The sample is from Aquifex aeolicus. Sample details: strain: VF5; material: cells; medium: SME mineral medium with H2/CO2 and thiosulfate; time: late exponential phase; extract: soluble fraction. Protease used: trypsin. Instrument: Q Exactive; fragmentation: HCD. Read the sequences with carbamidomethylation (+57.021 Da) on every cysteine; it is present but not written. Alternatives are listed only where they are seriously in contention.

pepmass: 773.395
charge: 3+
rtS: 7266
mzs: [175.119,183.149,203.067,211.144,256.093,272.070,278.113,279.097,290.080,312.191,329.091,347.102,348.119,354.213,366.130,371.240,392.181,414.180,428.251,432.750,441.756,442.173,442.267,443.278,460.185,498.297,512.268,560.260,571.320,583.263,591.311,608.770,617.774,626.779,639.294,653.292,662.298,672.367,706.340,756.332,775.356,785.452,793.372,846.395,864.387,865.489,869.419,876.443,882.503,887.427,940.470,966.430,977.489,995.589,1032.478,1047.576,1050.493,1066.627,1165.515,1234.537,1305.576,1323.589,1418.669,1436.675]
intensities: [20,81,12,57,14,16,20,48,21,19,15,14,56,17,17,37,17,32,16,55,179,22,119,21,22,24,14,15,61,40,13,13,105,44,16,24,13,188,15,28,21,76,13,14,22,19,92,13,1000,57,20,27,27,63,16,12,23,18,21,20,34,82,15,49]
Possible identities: {"ECGIKGEIYDSALPLTEAPVR": "99%"}
Calculated monoisotopic mass: 2317.1624 Da
Share of listed intensity explained: 86%
Cleavages seen: 14 of 20
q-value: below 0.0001
Protein match: Succinyl-CoA ligase beta subunit (sucC1, O67330)
Location: 381-401
Residues the ladder does not order: E1-C2, K5-I8, E17-A18, P19-V20
Marked peaks: 882.503: y8, 672.367: y6, 441.756: y8++, 617.774: b11-H2O++, 869.419: b8-H2O, 1323.589: b12, 183.149: int. LP-CO, 785.452: y7, 995.589: y9, 571.320: y5, 887.427: b8, 211.144: int. LP, 348.119: int. YDS-H2O, 432.750: y8-H2O++, 1436.675: b13, 279.097: int. YD, 626.779: b11++, 583.263: b10++, 371.240: y3, 1305.576: b12-H2O, 756.332: b7-H2O, 653.292: b12-H2O++, 498.297: y9++, 1050.493: b9, 442.173: b4-H2O, 460.185: b4, 1165.515: b10, 290.080: b2, 175.119: y1, 1234.537: b11-H2O, 312.191: int. PLT, 1066.627: y10, 366.130: int. YDS, 392.181: int. IYD, 354.213: y3-NH3, 428.251: int. IKGE, 1032.478: b9-H2O, 272.070: b2-H2O, 329.091: b3-H2O, 1418.669: b13-H2O, 512.268: int. PLTEA, 347.102: b3, 662.298: b12++, 203.067: int. DS